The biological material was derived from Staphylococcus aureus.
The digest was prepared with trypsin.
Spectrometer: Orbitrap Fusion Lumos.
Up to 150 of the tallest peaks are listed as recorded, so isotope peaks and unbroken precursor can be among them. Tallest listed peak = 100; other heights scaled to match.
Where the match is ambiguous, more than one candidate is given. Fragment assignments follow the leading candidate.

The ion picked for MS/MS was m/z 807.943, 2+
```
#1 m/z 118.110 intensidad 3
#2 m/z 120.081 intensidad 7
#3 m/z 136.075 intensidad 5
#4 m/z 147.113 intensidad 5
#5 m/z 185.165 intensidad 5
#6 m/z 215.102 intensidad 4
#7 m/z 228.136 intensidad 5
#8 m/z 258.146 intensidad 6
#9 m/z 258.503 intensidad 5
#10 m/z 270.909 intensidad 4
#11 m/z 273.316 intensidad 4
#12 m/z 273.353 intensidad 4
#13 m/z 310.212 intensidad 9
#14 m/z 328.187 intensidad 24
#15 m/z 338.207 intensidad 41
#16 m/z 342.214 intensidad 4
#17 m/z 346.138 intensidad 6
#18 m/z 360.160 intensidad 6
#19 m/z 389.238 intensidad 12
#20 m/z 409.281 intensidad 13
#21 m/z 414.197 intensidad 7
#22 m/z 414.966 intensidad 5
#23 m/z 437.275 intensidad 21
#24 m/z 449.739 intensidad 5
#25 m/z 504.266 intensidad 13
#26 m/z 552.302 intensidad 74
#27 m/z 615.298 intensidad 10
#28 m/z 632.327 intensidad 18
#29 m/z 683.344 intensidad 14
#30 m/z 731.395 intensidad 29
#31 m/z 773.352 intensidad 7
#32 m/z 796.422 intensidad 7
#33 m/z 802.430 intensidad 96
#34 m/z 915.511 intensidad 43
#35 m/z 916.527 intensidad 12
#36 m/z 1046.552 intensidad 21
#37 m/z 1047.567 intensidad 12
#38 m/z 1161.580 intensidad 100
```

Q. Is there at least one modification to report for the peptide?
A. No reportable modification.

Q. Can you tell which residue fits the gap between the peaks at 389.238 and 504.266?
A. The two peaks differ by 115.028; this matches aspartate (D), residue mass 115.027.

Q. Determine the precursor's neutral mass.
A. 1613.871 Da; that is (m/z − 1.00728) times 2.

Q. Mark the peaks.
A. y1 +K = 147.11, y3 +LE = 389.24, y4 +D = 504.27, y5 +Q = 632.33, y6 +V = 731.40, y7 +A = 802.43, y8 +I = 915.51, y9 +M = 1046.55, y10 +D = 1161.58, y2-H2O = 258.15, y5-NH3 = 615.30, b3-NH3 = 338.21, b4-NH3 = 437.28, b5-NH3 = 552.30, b6-NH3 = 683.34, b7-NH3 = 796.42, VD internal = 215.10, VQ internal = 228.14, LVD internal = 328.19, DMI internal = 360.16, AVQD internal = 414.20

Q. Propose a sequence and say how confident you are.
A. QLLVDMIAVQDLEK
Confidence: 99%

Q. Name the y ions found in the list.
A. y1, y3, y4, y5, y6, y7, y8, y9 and y10.